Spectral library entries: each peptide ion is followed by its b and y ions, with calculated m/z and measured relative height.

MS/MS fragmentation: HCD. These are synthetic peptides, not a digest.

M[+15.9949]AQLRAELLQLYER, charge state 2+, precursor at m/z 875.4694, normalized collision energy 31
175.119	100 (y1)
219.080	5 (b2)
304.162	12 (y2)
347.138	20 (b3)
465.247	10 (b8 2+)
467.225	15 (y3)
521.789	12 (b9 2+)
580.309	17 (y4)
585.819	18 (b10 2+)
616.324	5 (b5)
642.361	5 (b11 2+)
645.862	10 (y10 2+)
702.404	5 (y11 2+)
708.367	25 (y5)
766.433	5 (y12 2+)
801.952	42 (y13 2+)
816.403	18 (b7)
821.452	32 (y6)
929.487	12 (b8)
934.536	50 (y7)
1042.571	14 (b9)
1063.578	21 (y8)
1134.615	55 (y9)
1170.630	15 (b10)
1283.714	16 (b11)
1575.820	14 (b13)

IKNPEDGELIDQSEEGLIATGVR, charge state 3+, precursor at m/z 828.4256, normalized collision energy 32
175.119	19 (y1)
242.186	23 (b2)
274.187	3 (y2)
331.209	21 (y3)
356.229	22 (b3)
432.257	38 (y4)
442.211	3 (b8 2+)
498.753	5 (b9 2+)
503.294	100 (y5)
555.295	1 (b10 2+)
582.325	5 (b5)
612.809	5 (b11 2+)
616.378	87 (y6)
676.838	1 (b12 2+)
697.352	11 (b6)
720.354	2 (b13 2+)
729.462	23 (y7)
754.373	9 (b7)
784.876	1 (b14 2+)
786.483	94 (y8)
849.397	1 (b15 2+)
877.908	3 (b16 2+)
883.416	27 (b8)
915.526	60 (y9)
934.450	2 (b17 2+)
951.476	2 (y18 2+)
996.500	29 (b9)
1044.568	29 (y10)
1064.524	2 (y20 2+)
1105.545	2 (b21 2+)
1109.584	11 (b10)
1131.600	36 (y11)
1224.611	10 (b11)
1259.659	8 (y12)
1352.669	3 (b12)
1374.686	17 (y13)
1439.701	1 (b13)
1487.770	3 (y14)
1754.808	1 (b16)

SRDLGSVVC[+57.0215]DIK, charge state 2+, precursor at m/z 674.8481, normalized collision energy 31
147.113	45 (y1)
244.140	3 (b2)
260.197	49 (y2)
358.190	3 (b7 2+)
359.167	4 (b3)
375.224	7 (y3)
407.725	4 (b8 2+)
472.251	3 (b4)
487.740	2 (b9 2+)
529.273	3 (b5)
535.254	11 (y4)
545.253	2 (b10 2+)
601.795	1 (b11 2+)
616.305	6 (b6)
634.323	7 (y5)
715.373	26 (b7)
733.391	1 (y6)
814.442	28 (b8)
820.423	2 (y7)
877.445	5 (y8)
974.472	7 (b9)
990.529	3 (y9)
1089.499	100 (b10)
1105.556	5 (y10)
1202.583	16 (b11)

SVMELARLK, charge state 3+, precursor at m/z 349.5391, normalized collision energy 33
147.113	9 (y1)
187.108	12 (b2)
244.171	1 (y4 2+)
260.197	7 (y2)
300.713	4 (y5 2+)
365.235	1 (y6 2+)
416.298	9 (y3)
430.755	3 (y7 2+)
487.335	47 (y4)
600.419	100 (y5)
729.462	73 (y6)
860.502	5 (y7)

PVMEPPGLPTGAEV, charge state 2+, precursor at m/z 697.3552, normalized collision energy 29
118.086	3 (y1)
197.128	20 (b2)
328.169	5 (b3)
457.212	15 (b4)
554.264	5 (b5)
573.288	51 (y6)
708.339	11 (b7)
821.423	100 (b8)
937.499	18 (y10)
1076.544	6 (b11)
1147.582	16 (b12)

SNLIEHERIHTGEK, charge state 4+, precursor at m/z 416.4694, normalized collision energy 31
147.113	25 (y1)
202.082	45 (b2)
217.616	2 (y4 2+)
276.155	6 (y2)
286.145	3 (y5 2+)
315.166	7 (b3)
333.177	18 (y3)
342.687	1 (y6 2+)
347.680	1 (b6 2+)
369.528	20 (y9 3+)
410.551	1 (b10 3+)
412.542	20 (y10 3+)
420.738	7 (y7 2+)
434.225	28 (y4)
444.234	5 (b11 3+)
450.237	28 (y11 3+)
485.259	22 (y8 2+)
487.932	22 (y12 3+)
490.251	3 (b8 2+)
506.255	3 (b13 3+)
553.789	68 (y9 2+)
571.283	8 (y5)
618.310	100 (y10 2+)
665.847	8 (b11 2+)
674.852	48 (y11 2+)
684.367	4 (y6)
694.352	4 (b6)
694.357	4 (b12 2+)
731.394	4 (y12 2+)
840.469	3 (y7)
969.511	3 (y8)
979.496	1 (b8)
1106.570	2 (y9)

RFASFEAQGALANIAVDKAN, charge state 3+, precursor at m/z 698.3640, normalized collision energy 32
133.061	50 (y1)
204.098	6 (y2)
332.193	23 (y3)
369.682	12 (b6 2+)
375.214	8 (b3)
405.201	22 (b7 2+)
447.220	45 (y4)
462.246	9 (b4)
469.230	14 (b8 2+)
497.741	100 (b9 2+)
533.259	47 (b10 2+)
546.288	31 (y5)
589.801	19 (b11 2+)
609.314	21 (b5)
617.325	81 (y6)
625.320	6 (b12 2+)
678.367	3 (y14 2+)
682.341	6 (b13 2+)
730.409	16 (y7)
738.357	64 (b6)
738.883	29 (b14 2+)
809.394	40 (b7)
844.452	28 (y8)
915.489	21 (y9)
937.453	23 (b8)
981.016	7 (b19 2+)
994.474	30 (b9)
1028.573	8 (y10)
1065.511	80 (b10)
1156.632	6 (y12)
1178.595	14 (b11)
1249.632	10 (b12)
1363.675	18 (b13)

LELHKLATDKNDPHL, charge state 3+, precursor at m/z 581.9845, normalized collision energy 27
132.102	8 (y1)
243.134	13 (b2)
269.161	10 (y2)
356.218	1 (b3)
362.193	2 (y6 2+)
366.214	79 (y3)
367.732	1 (b6 2+)
403.250	1 (b7 2+)
419.706	1 (y7 2+)
453.774	1 (b8 2+)
470.230	1 (y8 2+)
481.241	1 (y4)
493.277	3 (b4)
505.749	1 (y9 2+)
511.287	3 (b9 2+)
562.291	1 (y10 2+)
575.335	5 (b10 2+)
595.283	3 (y5)
621.372	2 (b5)
626.338	5 (y11 2+)
632.356	2 (b11 2+)
689.870	100 (b12 2+)
694.868	8 (y12 2+)
723.378	1 (y6)
734.456	1 (b6)
738.396	1 (b13 2+)
751.410	10 (y13 2+)
805.493	1 (b7)
815.931	4 (y14 2+)
838.405	1 (y7)
906.541	1 (b8)
939.453	1 (y8)
1010.490	1 (y9)
1021.568	2 (b9)
1123.574	1 (y10)

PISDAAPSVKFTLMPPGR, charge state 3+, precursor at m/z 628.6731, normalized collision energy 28
175.119	3 (y1)
211.144	24 (b2)
213.627	2 (y4 2+)
298.176	7 (b3)
329.193	3 (y3)
413.203	8 (b4)
426.246	43 (y4)
484.240	5 (b5)
523.794	4 (y9 2+)
555.277	15 (b6)
557.286	20 (y5)
607.824	3 (b12 2+)
616.845	1 (y11 2+)
652.330	1 (b7)
664.366	2 (b13 2+)
665.371	27 (y12 2+)
670.370	12 (y6)
700.890	8 (y13 2+)
736.408	12 (y14 2+)
739.362	3 (b8)
771.418	20 (y7)
793.922	9 (y15 2+)
837.438	100 (y16 2+)
838.430	32 (b9)
855.450	2 (b17 2+)
893.980	17 (y17 2+)
918.487	24 (y8)
1046.582	7 (y9)
1145.650	1 (y10)
1232.682	2 (y11)
1327.726	1 (b13)
1329.735	6 (y12)

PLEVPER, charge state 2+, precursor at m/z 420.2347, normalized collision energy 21
175.119	6 (y1)
211.144	52 (b2)
340.187	20 (b3)
371.708	3 (y6 2+)
401.214	30 (y3)
439.255	14 (b4)
500.283	25 (y4)
629.325	100 (y5)
742.409	32 (y6)

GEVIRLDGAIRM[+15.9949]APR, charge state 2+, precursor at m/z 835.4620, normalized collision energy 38
175.119	51 (y1)
187.071	27 (b2)
272.172	20 (y2)
286.140	63 (b3)
343.209	27 (y3)
399.224	11 (b4)
490.244	8 (y4)
555.325	28 (b5)
590.844	17 (b11 2+)
668.409	6 (b6)
783.436	100 (b7)
887.488	7 (y8)
911.495	16 (b9)
1024.579	12 (b10)

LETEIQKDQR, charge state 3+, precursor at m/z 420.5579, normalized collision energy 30
175.119	6 (y1)
243.134	22 (b2)
273.653	2 (y4 2+)
303.178	64 (y2)
337.683	2 (y5 2+)
344.182	4 (b3)
394.225	18 (y6 2+)
418.204	11 (y3)
458.746	11 (y7 2+)
473.224	3 (b4)
509.270	100 (y8 2+)
546.299	19 (y4)
573.791	67 (y9 2+)
674.358	22 (y5)
787.442	15 (y6)
916.485	3 (y7)

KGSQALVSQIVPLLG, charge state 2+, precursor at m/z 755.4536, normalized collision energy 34
189.123	24 (y2)
302.207	8 (y3)
342.706	7 (b7 2+)
386.222	5 (b8 2+)
399.260	100 (y4)
401.214	2 (b4)
450.251	9 (b9 2+)
472.251	6 (b5)
498.329	5 (y5)
506.793	16 (b10 2+)
556.327	7 (b11 2+)
585.336	19 (b6)
604.854	9 (b12 2+)
684.404	33 (b7)
771.436	6 (b8)
899.495	49 (b9)
1012.579	46 (b10)
1111.647	68 (b11)
1321.784	4 (b13)

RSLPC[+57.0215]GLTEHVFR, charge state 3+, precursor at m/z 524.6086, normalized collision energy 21
175.119	51 (y1)
279.661	28 (y4 2+)
322.187	28 (y2)
392.710	27 (b7 2+)
394.706	58 (y6 2+)
421.256	27 (y3)
443.234	42 (b8 2+)
558.315	42 (y4)
576.285	30 (b10 2+)
614.308	31 (b5)
625.819	40 (b11 2+)
664.843	32 (y11 2+)
671.329	81 (b6)
687.357	80 (y5)
699.353	40 (b12 2+)
784.413	48 (b7)
788.405	100 (y6)